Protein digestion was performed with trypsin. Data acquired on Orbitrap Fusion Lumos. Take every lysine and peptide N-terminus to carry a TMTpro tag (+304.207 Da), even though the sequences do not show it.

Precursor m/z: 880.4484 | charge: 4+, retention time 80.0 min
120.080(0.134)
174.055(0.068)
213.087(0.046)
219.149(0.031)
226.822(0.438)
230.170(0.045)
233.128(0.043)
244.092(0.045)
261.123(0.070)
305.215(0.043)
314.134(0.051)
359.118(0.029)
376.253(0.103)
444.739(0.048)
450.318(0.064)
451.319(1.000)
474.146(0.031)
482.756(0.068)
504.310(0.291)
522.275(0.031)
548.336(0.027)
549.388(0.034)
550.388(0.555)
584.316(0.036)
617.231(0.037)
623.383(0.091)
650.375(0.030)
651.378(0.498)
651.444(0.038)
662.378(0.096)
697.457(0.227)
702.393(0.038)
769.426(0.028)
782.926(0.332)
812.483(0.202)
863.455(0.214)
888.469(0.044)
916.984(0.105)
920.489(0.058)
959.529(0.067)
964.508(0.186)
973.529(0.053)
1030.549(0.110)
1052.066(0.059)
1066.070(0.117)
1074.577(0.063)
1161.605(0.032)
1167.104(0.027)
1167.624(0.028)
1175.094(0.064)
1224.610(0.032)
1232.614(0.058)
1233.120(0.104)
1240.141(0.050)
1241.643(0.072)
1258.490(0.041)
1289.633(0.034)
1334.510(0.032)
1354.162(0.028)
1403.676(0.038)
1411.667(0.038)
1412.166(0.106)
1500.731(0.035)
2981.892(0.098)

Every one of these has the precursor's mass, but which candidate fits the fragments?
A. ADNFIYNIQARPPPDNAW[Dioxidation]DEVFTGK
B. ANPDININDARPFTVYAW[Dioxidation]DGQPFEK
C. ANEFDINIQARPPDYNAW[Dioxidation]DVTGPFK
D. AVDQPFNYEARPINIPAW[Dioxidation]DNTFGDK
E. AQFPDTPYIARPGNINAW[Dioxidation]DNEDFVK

Best fit: E

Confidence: 90%
Fragment ions: 120.080 = imm. F; 213.087 = int PD; 233.128 = int PY-CO; 244.092 = int NE; 261.123 = int PY; 305.215 = whole tag; 314.134 = int PDT; 359.118 = int DNE; 376.253 = b(1); 451.319 = y(1); 474.146 = int DNED; 504.310 = b(2); 550.388 = y(2); 623.383 = a(3); 651.378 = b(3); 697.457 = y(3); 782.926 = b(11)++; 812.483 = y(4); 863.455 = b(5); 916.984 = b(14)++; 964.508 = b(6); 973.529 = b(15)++; 1030.549 = b(16)++; 1066.070 = b(17)++; 1175.094 = b(18)++; 1224.610 = b(8); 1232.614 = b(19)++; 1233.120 = b(19)++ 13C; 1289.633 = b(20)++; 1354.162 = b(21)++; 1411.667 = b(22)++; 1412.166 = b(22)++ 13C